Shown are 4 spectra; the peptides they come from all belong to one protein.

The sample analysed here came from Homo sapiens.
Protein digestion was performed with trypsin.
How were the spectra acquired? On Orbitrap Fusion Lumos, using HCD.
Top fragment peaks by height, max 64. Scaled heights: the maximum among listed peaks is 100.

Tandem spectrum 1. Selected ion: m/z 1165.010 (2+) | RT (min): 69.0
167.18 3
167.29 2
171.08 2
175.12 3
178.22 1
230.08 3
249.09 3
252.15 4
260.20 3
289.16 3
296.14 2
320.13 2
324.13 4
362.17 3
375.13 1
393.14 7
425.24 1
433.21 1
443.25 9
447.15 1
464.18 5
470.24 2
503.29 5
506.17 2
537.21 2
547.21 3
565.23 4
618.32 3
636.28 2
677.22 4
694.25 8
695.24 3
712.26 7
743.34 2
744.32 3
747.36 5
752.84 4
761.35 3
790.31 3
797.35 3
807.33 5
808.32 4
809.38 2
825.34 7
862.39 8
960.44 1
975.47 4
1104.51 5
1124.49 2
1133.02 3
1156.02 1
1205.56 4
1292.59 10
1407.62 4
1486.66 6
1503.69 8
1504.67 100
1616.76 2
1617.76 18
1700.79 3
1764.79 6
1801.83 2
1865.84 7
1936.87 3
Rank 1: NDYATM(+15.99)LPDSTEIDQ(+0.98)DTINR (99%)
Annotation:
167.18 3 ?
167.29 2 ?
171.08 2 ?
175.12 3 y1
178.22 1 ?
230.08 3 b2
249.09 3 internal-TM(+15.99)
252.15 4 ?
260.20 3 ?
289.16 3 y2
296.14 2 ?
320.13 2 internal-ATM(+15.99)
324.13 4 ?
362.17 3 internal-TM(+15.99)L
375.13 1 b3-H2O
393.14 7 b3
425.24 1 ?
433.21 1 internal-ATM(+15.99)L
443.25 9 ?
447.15 1 b4-NH3
464.18 5 b4
470.24 2 ?
503.29 5 y4
506.17 2 ?
537.21 2 ?
547.21 3 b5-H2O
565.23 4 b5
618.32 3 y5
636.28 2 ?
677.22 4 ?
694.25 8 b6-H2O
695.24 3 b6-NH3
712.26 7 b6
743.34 2 ?
744.32 3 y13-NH3 2+
747.36 5 y6
752.84 4 y13 2+
761.35 3 b7-CH4SO
790.31 3 ?
797.35 3 a7
807.33 5 b7-H2O
808.32 4 b7-NH3
809.38 2 y14 2+
825.34 7 b7
862.39 8 y7
960.44 1 ?
975.47 4 y8
1104.51 5 y9
1124.49 2 ?
1133.02 3 precursor-CH4SO 2+
1156.02 1 ?
1205.56 4 y10
1292.59 10 y11
1407.62 4 y12
1486.66 6 y13-H2O
1503.69 8 ?
1504.67 100 y13
1616.76 2 ?
1617.76 18 y14
1700.79 3 y15-CH4SO
1764.79 6 y15
1801.83 2 y16-CH4SO
1865.84 7 y16
1936.87 3 y17

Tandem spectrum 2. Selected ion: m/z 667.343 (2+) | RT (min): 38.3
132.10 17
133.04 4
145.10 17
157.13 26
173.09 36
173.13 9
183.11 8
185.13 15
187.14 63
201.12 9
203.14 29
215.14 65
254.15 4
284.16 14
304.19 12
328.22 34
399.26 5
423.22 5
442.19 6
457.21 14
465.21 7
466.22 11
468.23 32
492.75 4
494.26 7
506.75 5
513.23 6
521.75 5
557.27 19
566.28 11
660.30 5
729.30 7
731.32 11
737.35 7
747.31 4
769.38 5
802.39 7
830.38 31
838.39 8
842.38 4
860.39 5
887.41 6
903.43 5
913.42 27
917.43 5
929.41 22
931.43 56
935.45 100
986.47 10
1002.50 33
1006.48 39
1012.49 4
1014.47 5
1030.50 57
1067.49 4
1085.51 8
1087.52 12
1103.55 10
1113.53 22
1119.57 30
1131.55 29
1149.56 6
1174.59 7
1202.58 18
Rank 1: ALC(+57.02)DRDVTVTAI (99%)
Annotation:
132.10 17 y1
133.04 4 C(cam) immonium
145.10 17 ?
157.13 26 a2
173.09 36 ?
173.13 9 ?
183.11 8 ?
185.13 15 b2
187.14 63 ?
201.12 9 ?
203.14 29 y2
215.14 65 ?
254.15 4 ?
284.16 14 ?
304.19 12 y3
328.22 34 ?
399.26 5 ?
423.22 5 ?
442.19 6 ?
457.21 14 b8-H2O 2+
465.21 7 ?
466.22 11 b8 2+
468.23 32 ?
492.75 4 ?
494.26 7 ?
506.75 5 b9-H2O 2+
513.23 6 ?
521.75 5 ?
557.27 19 b10-H2O 2+
566.28 11 b10 2+
660.30 5 ?
729.30 7 ?
731.32 11 b6
737.35 7 ?
747.31 4 ?
769.38 5 ?
802.39 7 a7
830.38 31 b7
838.39 8 ?
842.38 4 ?
860.39 5 ?
887.41 6 ?
903.43 5 a8
913.42 27 b8-H2O
917.43 5 ?
929.41 22 ?
931.43 56 b8
935.45 100 ?
986.47 10 ?
1002.50 33 a9
1006.48 39 ?
1012.49 4 b9-H2O
1014.47 5 ?
1030.50 57 b9
1067.49 4 ?
1085.51 8 ?
1087.52 12 ?
1103.55 10 a10
1113.53 22 b10-H2O
1119.57 30 ?
1131.55 29 b10
1149.56 6 y10
1174.59 7 a11
1202.58 18 b11

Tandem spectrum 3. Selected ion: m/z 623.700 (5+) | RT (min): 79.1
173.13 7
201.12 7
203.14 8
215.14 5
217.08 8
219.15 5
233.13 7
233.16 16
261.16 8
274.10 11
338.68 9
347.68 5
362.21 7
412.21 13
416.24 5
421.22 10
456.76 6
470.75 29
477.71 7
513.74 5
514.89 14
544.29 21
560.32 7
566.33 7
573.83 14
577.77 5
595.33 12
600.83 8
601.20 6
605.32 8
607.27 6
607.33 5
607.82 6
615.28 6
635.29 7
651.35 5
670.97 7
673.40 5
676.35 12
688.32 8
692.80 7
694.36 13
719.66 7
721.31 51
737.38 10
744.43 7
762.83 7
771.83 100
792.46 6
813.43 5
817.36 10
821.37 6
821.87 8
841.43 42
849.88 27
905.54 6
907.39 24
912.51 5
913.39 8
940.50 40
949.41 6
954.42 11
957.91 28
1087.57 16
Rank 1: RHAELSFVFLTDGVTGN(+0.98)DSLHESAHSMR (98%)
Annotation:
173.13 7 internal-LS-CO
201.12 7 internal-LS
203.14 8 ?
215.14 5 internal-LT
217.08 8 internal-TD
219.15 5 ?
233.13 7 ?
233.16 16 internal-FL-CO
261.16 8 internal-FL
274.10 11 internal-TDG
338.68 9 b6-H2O 2+
347.68 5 b6 2+
362.21 7 internal-FLT
412.21 13 b7-H2O 2+
416.24 5 ?
421.22 10 b7 2+
456.76 6 ?
470.75 29 b8 2+
477.71 7 y8 2+
513.74 5 ?
514.89 14 y14 3+
544.29 21 b9 2+
560.32 7 ?
566.33 7 ?
573.83 14 ?
577.77 5 y10 2+
595.33 12 ?
600.83 8 b10 2+
601.20 6 ?
605.32 8 ?
607.27 6 ?
607.33 5 b5
607.82 6 ?
615.28 6 ?
635.29 7 y11 2+
651.35 5 b11 2+
670.97 7 ?
673.40 5 ?
676.35 12 b6-H2O
688.32 8 y6
692.80 7 y12 2+
694.36 13 b6
719.66 7 ?
721.31 51 y13 2+
737.38 10 b13 2+
744.43 7 ?
762.83 7 y14-H2O 2+
771.83 100 y14 2+
792.46 6 ?
813.43 5 a7
817.36 10 y7
821.37 6 y15 2+
821.87 8 y15 2+ 13C
841.43 42 b7
849.88 27 y16 2+
905.54 6 ?
907.39 24 y17 2+
912.51 5 a8
913.39 8 ?
940.50 40 b8
949.41 6 y18-NH3 2+
954.42 11 y8
957.91 28 y18 2+
1087.57 16 b9

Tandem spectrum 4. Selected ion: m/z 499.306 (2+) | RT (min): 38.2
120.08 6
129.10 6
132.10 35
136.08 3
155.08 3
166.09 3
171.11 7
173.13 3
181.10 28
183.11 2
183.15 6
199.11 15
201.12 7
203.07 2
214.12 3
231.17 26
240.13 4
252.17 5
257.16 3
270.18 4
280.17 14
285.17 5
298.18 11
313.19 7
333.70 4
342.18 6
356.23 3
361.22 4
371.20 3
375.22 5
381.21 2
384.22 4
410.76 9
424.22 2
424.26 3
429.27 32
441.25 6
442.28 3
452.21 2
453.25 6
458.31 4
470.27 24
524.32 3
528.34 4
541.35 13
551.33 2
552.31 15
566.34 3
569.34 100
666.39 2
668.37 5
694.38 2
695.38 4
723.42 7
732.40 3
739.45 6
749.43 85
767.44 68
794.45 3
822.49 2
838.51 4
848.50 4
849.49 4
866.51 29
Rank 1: KQNVVPTVL (99%)
Annotation:
120.08 6 ?
129.10 6 ?
132.10 35 y1
136.08 3 ?
155.08 3 ?
166.09 3 ?
171.11 7 internal-PT-CO
173.13 3 internal-TV-CO
181.10 28 internal-PT-H2O
183.11 2 internal-TV-H2O
183.15 6 ?
199.11 15 internal-PT
201.12 7 internal-TV
203.07 2 ?
214.12 3 internal-NV
231.17 26 y2
240.13 4 b2-NH3
252.17 5 ?
257.16 3 b2
270.18 4 ?
280.17 14 internal-VPT-H2O
285.17 5 b5 2+
298.18 11 internal-VPT
313.19 7 internal-NVV
333.70 4 b6 2+
342.18 6 internal-QNV
356.23 3 ?
361.22 4 ?
371.20 3 b3
375.22 5 b7-H2O 2+
381.21 2 ?
384.22 4 b7 2+
410.76 9 ?
424.22 2 ?
424.26 3 ?
429.27 32 y4
441.25 6 internal-QNVV
442.28 3 a4
452.21 2 ?
453.25 6 b4-NH3
458.31 4 ?
470.27 24 b4
524.32 3 ?
528.34 4 y5
541.35 13 a5
551.33 2 b5-H2O
552.31 15 b5-NH3
566.34 3 ?
569.34 100 b5
666.39 2 b6
668.37 5 ?
694.38 2 ?
695.38 4 ?
723.42 7 ?
732.40 3 ?
739.45 6 a7
749.43 85 b7-H2O
767.44 68 b7
794.45 3 ?
822.49 2 ?
838.51 4 a8
848.50 4 b8-H2O
849.49 4 b8-NH3
866.51 29 b8

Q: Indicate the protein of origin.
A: Collagen alpha-2(VI) chain (COL6A2, P12110).

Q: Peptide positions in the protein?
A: NDYATMLPDSTEIDQDTINR (214-233), ALCDRDVTVTAI (746-757), RHAELSFVFLTDGVTGNDSLHESAHSMR (938-965), KQNVVPTVL (966-974).

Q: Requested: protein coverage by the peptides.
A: Of the 1019 residues in the protein, the peptides cover 69, or 7%.